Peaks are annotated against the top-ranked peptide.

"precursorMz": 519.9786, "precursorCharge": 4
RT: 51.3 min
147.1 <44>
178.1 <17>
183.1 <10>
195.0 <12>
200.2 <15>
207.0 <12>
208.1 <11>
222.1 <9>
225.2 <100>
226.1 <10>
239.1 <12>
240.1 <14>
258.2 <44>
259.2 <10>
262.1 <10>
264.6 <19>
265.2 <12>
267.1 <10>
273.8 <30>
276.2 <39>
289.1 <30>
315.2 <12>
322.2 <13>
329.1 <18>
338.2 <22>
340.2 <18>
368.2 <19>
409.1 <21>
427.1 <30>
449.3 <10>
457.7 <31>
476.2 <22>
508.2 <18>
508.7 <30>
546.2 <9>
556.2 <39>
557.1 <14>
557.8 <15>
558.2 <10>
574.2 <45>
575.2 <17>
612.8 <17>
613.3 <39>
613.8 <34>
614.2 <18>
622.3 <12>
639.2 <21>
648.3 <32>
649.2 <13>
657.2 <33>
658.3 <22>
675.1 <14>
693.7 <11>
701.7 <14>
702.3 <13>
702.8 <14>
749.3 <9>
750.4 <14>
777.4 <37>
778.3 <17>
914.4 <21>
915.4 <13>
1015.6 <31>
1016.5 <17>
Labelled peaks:
147.1,y1
225.2,b2
258.2,y2-H2O
276.2,y2
338.2,b6 2+
340.2,b3
427.1,b4
457.7,y8 2+
476.2,y4
508.7,y9 2+
546.2,a5
556.2,b5-H2O
557.1,b5-H2O 13C
557.8,y10 2+
574.2,b5
575.2,b5 13C
622.3,y11 2+
648.3,y6
649.2,y6 13C
657.2,b6-H2O
702.3,y12 2+
777.4,y7
778.3,y7 13C
914.4,y8
915.4,y8 13C
1015.6,y9
1016.5,y9 13C
Leading candidate: SHN(deam)SFTC(cam)QVTHEGDTVEK 95%
Modified residues: deamidation on N3 and carbamidomethylation on C7 | Monoisotopic mass: 2075.8854 Da | Precursor error: -0.1 ppm | Bond coverage: 14 of 17 | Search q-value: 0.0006 | Precursor neutral mass: 2075.885 Da | Order not fixed by the main ion series: S1-H2, G13-D14, T15-V16

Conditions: The sample material stems from Mus musculus. The proteins were cleaved with trypsin. Fragment m/z values are accurate only to about 0.5.